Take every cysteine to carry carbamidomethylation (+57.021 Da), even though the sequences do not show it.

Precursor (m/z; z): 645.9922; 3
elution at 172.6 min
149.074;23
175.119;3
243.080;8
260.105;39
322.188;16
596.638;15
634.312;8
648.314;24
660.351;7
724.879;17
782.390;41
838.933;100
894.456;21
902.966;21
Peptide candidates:
- MQLDEIRKDLNEEFR, confident
Precursor mass error: +1.4 ppm
Cleavages seen: 7 of 14
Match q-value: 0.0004
Organism: Pseudomonas putida
Precursor neutral mass: 1934.955 Da
Stretches of unproven order: I6-E13
Fragment ions:
175.119 → y1
243.080 → b2-NH3
260.105 → b2
322.188 → y2
660.351 → y10 2+
724.879 → y11 2+
782.390 → y12 2+
838.933 → y13 2+
894.456 → y14-NH3 2+
902.966 → y14 2+

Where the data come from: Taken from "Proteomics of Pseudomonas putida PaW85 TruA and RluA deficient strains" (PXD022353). The analysed material came from Pseudomonas putida KT2440. Sample details: strain: PaW85 (KT2440 isogenic); material: whole cells; genotype: rluA deletion; medium: M9 glucose + casamino acids; time: mid-log phase. The enzyme used for digestion was trypsin. Run on LTQ Orbitrap XL.